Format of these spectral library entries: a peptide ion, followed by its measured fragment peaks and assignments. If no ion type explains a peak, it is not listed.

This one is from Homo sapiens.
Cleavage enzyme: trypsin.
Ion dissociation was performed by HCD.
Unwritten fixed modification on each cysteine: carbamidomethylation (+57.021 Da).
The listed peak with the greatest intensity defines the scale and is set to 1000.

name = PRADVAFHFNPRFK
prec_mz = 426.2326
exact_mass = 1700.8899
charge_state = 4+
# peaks
> 110.0710/743 = Imm-H
> 120.0806/1000 = Imm-F
> 129.1014/175 = y1-H2O
> 130.0855/135 = y1-NH3
> 147.1119/265 = y1
> 159.0744/89 = internal-AD-CO
> 187.0716/51 = internal-AD
> 220.6158/772 = b4++
> 254.1597/113 = b2
> 257.1386/154 = internal-FH-CO
> 270.1485/114 = b5++
> 285.1348/202 = internal-FH
> 294.1803/54 = y2
> 315.8405/221 = y7+++
> 356.1721/116 = internal-AFH
> 404.7293/107 = y6++
> 421.9733/100 = p-NH3++++
> 440.2242/896 = b4
> 464.7463/91 = y7-NH3++
> 473.2554/786 = y7++
> 539.2932/492 = b5
> 546.7894/394 = y8++
> 582.3059/297 = y9++
> 610.3290/471 = b6
> 661.3755/192 = y5
> 757.3940/216 = b7
> 808.4459/450 = y6
Confidence: 99%

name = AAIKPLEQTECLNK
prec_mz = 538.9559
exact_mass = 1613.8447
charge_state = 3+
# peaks
> 101.0715/142 = Imm-Q
> 102.0555/90 = Imm-E
> 115.0871/387 = a2
> 129.1025/1000 = y1-H2O
> 130.0866/81 = y1-NH3
> 133.0429/73 = Imm-C(cam)
> 143.0817/226 = b2
> 147.1129/111 = y1
> 244.1292/51 = y2-NH3
> 261.1557/176 = y2
> 339.2393/38 = internal-IKP
> 340.1872/125 = internal-PLE
> 367.2346/21 = b4-NH3
> 374.2402/66 = y3
> 391.1271/21 = internal-TEC
> 437.7083/43 = y7-H2O++
> 468.2455/68 = internal-PLEQ
> 468.2820/63 = internal-KPLE
> 534.2701/170 = y4
> 594.3975/98 = b6
> 607.2985/56 = y10-H2O++
> 607.7910/103 = y10-NH3++
> 616.3042/108 = y10++
> 663.3123/164 = y5
> 671.3441/42 = y11-H2O++
> 671.8406/73 = y11-NH3++
> 680.3492/92 = y11++
> 723.4403/134 = b7
> 764.3620/244 = y6
> 851.4979/21 = b8
> 875.3962/73 = y7-NH3
> 892.4214/57 = y7
> 1003.4529/23 = y8-H2O
> 1004.4441/43 = y8-NH3
> 1021.4598/24 = y8
> 1213.5852/25 = y10-H2O
> 1214.5745/79 = y10-NH3
> 1231.6016/169 = y10
Confidence: 99%